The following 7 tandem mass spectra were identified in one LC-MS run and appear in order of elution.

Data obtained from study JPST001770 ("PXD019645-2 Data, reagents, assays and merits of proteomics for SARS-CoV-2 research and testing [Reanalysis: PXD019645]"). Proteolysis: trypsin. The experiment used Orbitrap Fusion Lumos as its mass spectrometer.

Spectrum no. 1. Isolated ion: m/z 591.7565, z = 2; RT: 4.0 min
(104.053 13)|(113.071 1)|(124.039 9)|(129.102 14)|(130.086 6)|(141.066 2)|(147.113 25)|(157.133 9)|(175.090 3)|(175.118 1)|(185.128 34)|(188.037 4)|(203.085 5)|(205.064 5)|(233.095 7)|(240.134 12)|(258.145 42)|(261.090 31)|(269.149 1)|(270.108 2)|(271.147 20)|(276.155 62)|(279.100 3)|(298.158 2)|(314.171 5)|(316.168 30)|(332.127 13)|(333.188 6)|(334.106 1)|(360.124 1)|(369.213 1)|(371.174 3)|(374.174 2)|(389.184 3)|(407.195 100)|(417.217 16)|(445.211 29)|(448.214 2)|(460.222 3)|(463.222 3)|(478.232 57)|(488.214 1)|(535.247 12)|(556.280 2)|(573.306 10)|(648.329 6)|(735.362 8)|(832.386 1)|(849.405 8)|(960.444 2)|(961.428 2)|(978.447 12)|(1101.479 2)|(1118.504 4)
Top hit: GM(+15.99)ENSISDASR (prob. 90%)
Chemical formula: C44H75N15O21S
What each peak is:
- y1, 175.118
- y3, 333.188
- y4, 448.214
- y5, 535.247
- y6, 648.329
- y7, 735.362
- y8, 849.405
- y9, 978.447
- b2, 205.064
- b3, 334.106
- y8-17, 832.386
- y9-18, 960.444
- y9-17, 961.428
- b2-64, 141.066
- b3-64, 270.108
- immonium M, 104.053

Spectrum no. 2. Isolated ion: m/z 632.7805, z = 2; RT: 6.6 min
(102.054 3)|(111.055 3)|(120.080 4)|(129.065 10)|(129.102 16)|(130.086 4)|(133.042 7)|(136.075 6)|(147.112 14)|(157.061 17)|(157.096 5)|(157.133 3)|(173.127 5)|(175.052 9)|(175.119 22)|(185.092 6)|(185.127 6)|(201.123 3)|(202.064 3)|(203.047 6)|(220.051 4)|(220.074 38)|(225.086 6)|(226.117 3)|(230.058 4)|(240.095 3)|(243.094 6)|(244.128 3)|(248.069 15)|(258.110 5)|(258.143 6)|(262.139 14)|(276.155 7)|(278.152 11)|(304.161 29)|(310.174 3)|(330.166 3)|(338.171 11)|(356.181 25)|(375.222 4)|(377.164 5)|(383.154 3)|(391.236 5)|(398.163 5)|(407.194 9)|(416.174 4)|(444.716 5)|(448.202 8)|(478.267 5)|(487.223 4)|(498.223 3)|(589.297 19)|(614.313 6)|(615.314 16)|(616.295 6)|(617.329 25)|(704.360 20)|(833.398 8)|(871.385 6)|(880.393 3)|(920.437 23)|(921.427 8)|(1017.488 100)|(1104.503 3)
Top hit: C(+57.02)SPSESPLMEK (prob. 99%)
Chemical formula: C51H85N13O20S2
What each peak is:
- y1, 147.112
- y2, 276.155
- y3, 407.194
- y5, 617.329
- y6, 704.360
- y7, 833.398
- y8, 920.437
- y9, 1017.488
- b2, 248.069
- y1-18, 129.102
- y1-17, 130.086
- y2-18, 258.143
- b2-18, 230.058
- a1, 133.042
- a2, 220.074
- internal-SP-28, 157.096
- internal-SP, 185.092
- immonium E, 102.054

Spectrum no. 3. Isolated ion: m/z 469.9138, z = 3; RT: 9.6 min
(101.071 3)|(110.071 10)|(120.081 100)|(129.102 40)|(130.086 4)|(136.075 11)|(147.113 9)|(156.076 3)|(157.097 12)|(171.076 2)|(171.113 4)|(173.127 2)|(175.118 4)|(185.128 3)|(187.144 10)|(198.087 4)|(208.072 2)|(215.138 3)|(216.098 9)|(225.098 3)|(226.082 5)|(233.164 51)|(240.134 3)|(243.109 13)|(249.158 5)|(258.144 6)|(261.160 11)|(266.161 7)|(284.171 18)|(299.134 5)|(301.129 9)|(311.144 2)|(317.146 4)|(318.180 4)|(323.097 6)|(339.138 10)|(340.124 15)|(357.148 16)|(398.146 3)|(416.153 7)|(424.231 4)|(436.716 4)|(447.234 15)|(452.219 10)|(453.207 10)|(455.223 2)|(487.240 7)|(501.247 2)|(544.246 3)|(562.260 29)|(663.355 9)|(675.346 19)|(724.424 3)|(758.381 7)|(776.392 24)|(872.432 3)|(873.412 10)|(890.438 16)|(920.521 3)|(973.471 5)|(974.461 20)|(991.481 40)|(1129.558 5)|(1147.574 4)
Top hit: FLGVTNTIDYHK (prob. 99%)
Chemical formula: C65H98N16O19
What each peak is:
- y1, 147.113
- y2, 284.171
- y3, 447.234
- y4, 562.260
- y5, 675.346
- y6, 776.392
- y7, 890.438
- y8, 991.481
- y10, 1147.574
- b2, 261.160
- b3, 318.180
- y1-18, 129.102
- y1-17, 130.086
- y2-18, 266.161
- y4-18, 544.246
- y6-18, 758.381
- y7-18, 872.432
- y7-17, 873.412
- y7-18^2+, 436.716
- y8-18, 973.471
- y8-17, 974.461
- y8-18^2+, 487.240
- y10-18, 1129.558
- a2, 233.164
- internal-GV, 157.097
- internal-LG, 171.113
- internal-TI-28, 187.144
- internal-TN-18, 198.087
- internal-TI, 215.138
- internal-TN, 216.098
- internal-GVT-18, 240.134
- internal-GVT, 258.144
- internal-TNT-18, 299.134
- internal-YH, 301.129
- internal-TNT, 317.146
- internal-DYH, 416.153
- immonium H, 110.071
- immonium F, 120.081
- immonium Y, 136.075

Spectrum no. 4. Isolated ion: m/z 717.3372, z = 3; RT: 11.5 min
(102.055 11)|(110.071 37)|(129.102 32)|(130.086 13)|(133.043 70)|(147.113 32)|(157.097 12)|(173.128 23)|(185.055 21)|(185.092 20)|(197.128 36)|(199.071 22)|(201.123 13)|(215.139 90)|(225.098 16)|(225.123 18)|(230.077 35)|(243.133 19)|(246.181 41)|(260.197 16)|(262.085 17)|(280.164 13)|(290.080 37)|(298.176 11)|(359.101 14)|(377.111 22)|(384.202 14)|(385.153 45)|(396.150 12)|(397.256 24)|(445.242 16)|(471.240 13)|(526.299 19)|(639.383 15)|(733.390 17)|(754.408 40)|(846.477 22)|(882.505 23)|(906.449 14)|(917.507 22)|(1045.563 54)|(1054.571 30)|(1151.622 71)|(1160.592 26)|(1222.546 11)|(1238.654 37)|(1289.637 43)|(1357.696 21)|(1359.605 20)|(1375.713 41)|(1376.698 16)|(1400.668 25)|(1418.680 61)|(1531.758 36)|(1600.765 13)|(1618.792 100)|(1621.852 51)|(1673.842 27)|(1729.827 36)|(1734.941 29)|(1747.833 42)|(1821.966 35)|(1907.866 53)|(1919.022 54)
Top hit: ELC(+57.02)ESLEEDYKDIEHLK (prob. 99%)
Chemical formula: C92H144N22O35S
What each peak is:
- y1, 147.113
- y2, 260.197
- y3, 397.256
- y4, 526.299
- y5, 639.383
- y6, 754.408
- y7, 882.505
- y8, 1045.563
- y9, 1160.592
- y10, 1289.637
- y11, 1418.680
- y12, 1531.758
- y13, 1618.792
- y14, 1747.833
- y15, 1907.866
- b2, 243.133
- y1-18, 129.102
- y1-17, 130.086
- y11-18, 1400.668
- y13-18, 1600.765
- y14-18, 1729.827
- b2-18, 225.123
- b3-18, 385.153
- a1, 102.055
- a2, 215.139
- internal-SL-28, 173.128
- internal-SL, 201.123
- internal-C(+57.02)E-28, 262.085
- internal-C(+57.02)E, 290.080
- internal-C(+57.02)ES-18, 359.101
- internal-C(+57.02)ES, 377.111
- immonium H, 110.071
- immonium C(cam), 133.043

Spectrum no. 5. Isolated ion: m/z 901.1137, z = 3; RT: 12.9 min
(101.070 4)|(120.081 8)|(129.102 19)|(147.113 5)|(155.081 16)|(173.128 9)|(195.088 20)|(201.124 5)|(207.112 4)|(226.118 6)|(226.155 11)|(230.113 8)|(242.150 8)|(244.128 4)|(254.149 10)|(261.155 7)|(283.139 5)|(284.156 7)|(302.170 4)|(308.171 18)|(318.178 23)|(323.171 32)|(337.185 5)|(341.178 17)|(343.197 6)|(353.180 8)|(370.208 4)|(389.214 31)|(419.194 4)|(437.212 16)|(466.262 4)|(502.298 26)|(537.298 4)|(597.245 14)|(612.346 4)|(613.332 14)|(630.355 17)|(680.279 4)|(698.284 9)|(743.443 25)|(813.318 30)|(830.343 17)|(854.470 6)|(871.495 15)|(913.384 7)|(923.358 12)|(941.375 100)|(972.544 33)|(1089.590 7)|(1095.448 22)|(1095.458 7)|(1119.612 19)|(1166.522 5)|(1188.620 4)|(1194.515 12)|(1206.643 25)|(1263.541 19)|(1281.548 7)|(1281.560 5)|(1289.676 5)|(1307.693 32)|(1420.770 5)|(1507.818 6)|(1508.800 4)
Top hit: GHLEC(+57.02)TDQPGVSITSFTQLQLAGNK (prob. 99%)
Chemical formula: C115H185N33O40S
What each peak is:
- y1, 147.113
- y2, 261.155
- y3, 318.178
- y4, 389.214
- y5, 502.298
- y6, 630.355
- y7, 743.443
- y8, 871.495
- y9, 972.544
- y10, 1119.612
- y11, 1206.643
- y12, 1307.693
- y13, 1420.770
- y14, 1507.818
- b2, 195.088
- b3, 308.171
- b4, 437.212
- b5, 597.245
- b6, 698.284
- b7, 813.318
- b8, 941.375
- b10, 1095.448
- b11, 1194.515
- b12, 1281.548
- y1-18, 129.102
- y2-17, 244.128
- y6-17, 613.332
- y8-17, 854.470
- y11-18, 1188.620
- y12-18, 1289.676
- b6-18, 680.279
- b8-18, 923.358
- b12-18, 1263.541
- a8, 913.384
- a11, 1166.522
- internal-PG, 155.081
- internal-SI-28, 173.128
- internal-SI, 201.124
- internal-QP, 226.118
- internal-TQ, 230.113
- internal-QL, 242.150
- internal-PGV, 254.149
- internal-QPG, 283.139
- internal-SIT, 302.170
- internal-PGVS, 341.178
- internal-TQL, 343.197
- internal-QLQ, 370.208
- immonium Q, 101.070
- immonium F, 120.081

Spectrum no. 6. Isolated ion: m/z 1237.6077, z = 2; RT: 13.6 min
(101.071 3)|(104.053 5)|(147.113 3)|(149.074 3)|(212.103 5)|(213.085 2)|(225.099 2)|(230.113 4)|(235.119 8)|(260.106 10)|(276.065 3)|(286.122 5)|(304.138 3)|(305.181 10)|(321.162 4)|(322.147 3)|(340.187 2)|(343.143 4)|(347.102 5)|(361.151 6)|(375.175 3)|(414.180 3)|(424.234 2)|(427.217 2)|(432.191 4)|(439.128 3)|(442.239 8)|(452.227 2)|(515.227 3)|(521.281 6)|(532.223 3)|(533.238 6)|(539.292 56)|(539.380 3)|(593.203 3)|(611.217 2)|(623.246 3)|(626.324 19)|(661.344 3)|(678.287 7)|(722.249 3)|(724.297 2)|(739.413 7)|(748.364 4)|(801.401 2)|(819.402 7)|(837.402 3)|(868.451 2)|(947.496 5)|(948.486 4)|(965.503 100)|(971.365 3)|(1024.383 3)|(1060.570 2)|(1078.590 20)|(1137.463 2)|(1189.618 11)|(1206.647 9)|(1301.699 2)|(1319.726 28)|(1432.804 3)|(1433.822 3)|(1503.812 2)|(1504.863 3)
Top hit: ATMQTYC(+57.02)DAILQIPELSPHSAK (prob. 99%)
Chemical formula: C107H172N28O35S2
What each peak is:
- y1, 147.113
- y3, 305.181
- y4, 442.239
- y5, 539.292
- y6, 626.324
- y7, 739.413
- y8, 868.451
- y9, 965.503
- y10, 1078.590
- y11, 1206.647
- y12, 1319.726
- y13, 1432.804
- b4, 432.191
- b5, 533.238
- b8, 971.365
- y4-18, 424.234
- y5-18, 521.281
- y9-18, 947.496
- y9-17, 948.486
- y10-18, 1060.570
- y11-17, 1189.618
- b3-18, 286.122
- b4-18, 414.180
- b5-18, 515.227
- b6-18, 678.287
- b9-18, 1024.383
- b10-18, 1137.463
- internal-QT-18, 212.103
- internal-HS, 225.099
- internal-QT, 230.113
- internal-PH, 235.119
- internal-MQ, 260.106
- internal-C(+57.02)D, 276.065
- internal-IPE, 340.187
- internal-TMQ-18, 343.143
- internal-C(+57.02)DA, 347.102
- internal-TMQ, 361.151
- internal-PELS, 427.217
- internal-YC(+57.02)D, 439.128
- immonium Q, 101.071
- immonium M, 104.053

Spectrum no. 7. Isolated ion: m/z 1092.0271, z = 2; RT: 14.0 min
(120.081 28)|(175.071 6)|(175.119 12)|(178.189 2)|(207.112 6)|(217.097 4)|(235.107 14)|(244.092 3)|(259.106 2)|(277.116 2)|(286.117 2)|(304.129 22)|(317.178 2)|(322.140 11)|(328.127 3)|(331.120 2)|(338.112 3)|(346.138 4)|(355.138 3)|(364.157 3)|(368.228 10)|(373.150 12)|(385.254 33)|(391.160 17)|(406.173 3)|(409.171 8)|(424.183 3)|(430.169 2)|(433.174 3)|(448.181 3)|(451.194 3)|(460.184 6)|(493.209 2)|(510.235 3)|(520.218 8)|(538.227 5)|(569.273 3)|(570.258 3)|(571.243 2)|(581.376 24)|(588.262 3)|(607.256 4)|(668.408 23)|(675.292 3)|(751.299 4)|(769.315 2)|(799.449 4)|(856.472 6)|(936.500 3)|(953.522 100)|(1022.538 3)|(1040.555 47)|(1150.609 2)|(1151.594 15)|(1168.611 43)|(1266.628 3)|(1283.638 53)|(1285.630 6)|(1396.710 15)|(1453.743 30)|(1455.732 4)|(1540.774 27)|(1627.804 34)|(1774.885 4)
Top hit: SSFSFSSGIDQSPGMSPVPLR (prob. 99%)
Chemical formula: C95H147N25O32S
What each peak is:
- y1, 175.119
- y3, 385.254
- y5, 581.376
- y6, 668.408
- y7, 799.449
- y8, 856.472
- y9, 953.522
- y10, 1040.555
- y11, 1168.611
- y12, 1283.638
- y13, 1396.710
- y14, 1453.743
- y15, 1540.774
- y16, 1627.804
- y17, 1774.885
- b2, 175.071
- b3, 322.140
- b4, 409.171
- y3-17, 368.228
- y9-17, 936.500
- y10-18, 1022.538
- y11-18, 1150.609
- y11-17, 1151.594
- b3-18, 304.129
- b4-18, 391.160
- b5-18, 538.227
- b8-18, 769.315
- internal-SF-28, 207.112
- internal-SF-18, 217.097
- internal-SF, 235.107
- internal-DQ, 244.092
- internal-PGMSPV, 569.273
- immonium F, 120.081